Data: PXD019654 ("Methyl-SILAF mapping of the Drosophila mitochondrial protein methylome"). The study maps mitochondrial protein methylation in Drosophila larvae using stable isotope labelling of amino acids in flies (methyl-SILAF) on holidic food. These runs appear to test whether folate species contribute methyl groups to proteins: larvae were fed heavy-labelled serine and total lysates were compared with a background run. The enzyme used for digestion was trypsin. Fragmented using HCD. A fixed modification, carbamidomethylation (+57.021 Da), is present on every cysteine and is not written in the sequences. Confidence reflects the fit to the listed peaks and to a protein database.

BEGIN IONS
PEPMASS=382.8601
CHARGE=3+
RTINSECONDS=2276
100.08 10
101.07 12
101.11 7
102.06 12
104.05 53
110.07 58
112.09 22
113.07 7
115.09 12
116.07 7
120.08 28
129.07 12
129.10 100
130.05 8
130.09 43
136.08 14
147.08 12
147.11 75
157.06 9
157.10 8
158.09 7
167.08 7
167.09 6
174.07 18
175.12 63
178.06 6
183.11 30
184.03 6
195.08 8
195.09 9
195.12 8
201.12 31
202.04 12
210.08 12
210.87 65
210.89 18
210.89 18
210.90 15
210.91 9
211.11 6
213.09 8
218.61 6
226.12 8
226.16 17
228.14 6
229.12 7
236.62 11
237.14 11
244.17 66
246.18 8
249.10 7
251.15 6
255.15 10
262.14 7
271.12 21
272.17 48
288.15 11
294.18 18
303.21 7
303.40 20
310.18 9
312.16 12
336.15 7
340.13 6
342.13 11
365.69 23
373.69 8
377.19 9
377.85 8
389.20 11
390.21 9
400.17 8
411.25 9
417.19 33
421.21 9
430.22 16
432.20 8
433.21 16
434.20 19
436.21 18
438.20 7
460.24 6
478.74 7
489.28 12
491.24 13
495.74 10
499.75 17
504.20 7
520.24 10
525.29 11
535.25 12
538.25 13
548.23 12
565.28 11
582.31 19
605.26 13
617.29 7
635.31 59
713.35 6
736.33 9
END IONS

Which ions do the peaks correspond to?
175.12 y1 +R; 272.17 y2 +P; 365.69 y6 2+; 430.22 y7 2+ +E; 288.15 b2 +MR; 417.19 b3 +E; 548.23 b4 +M; 605.26 b5 +G; 438.20 b7 2+ +NR; 158.09 y1-NH3; 255.15 y2-NH3; 411.25 y3-NH3; 525.29 y4-NH3; 582.31 y5-NH3; 713.35 y6-NH3; 421.21 y7-H2O 2+; 499.75 y8-NH3 2+; 271.12 b2-NH3; 400.17 b3-NH3; 389.20 a3; 520.24 a4; 377.19 prec-NH3 3+; 102.06 immonium E; 104.05 immonium M; 112.09 immonium R-NH3

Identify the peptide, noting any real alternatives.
{"MREMGNRPR": "99%"}

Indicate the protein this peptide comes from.
FI07257p (mRpL2-RA, B5RJ52), residues 267 to 275; number of other genes with the same peptide: 1.

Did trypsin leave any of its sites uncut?
1, C-terminal to R2.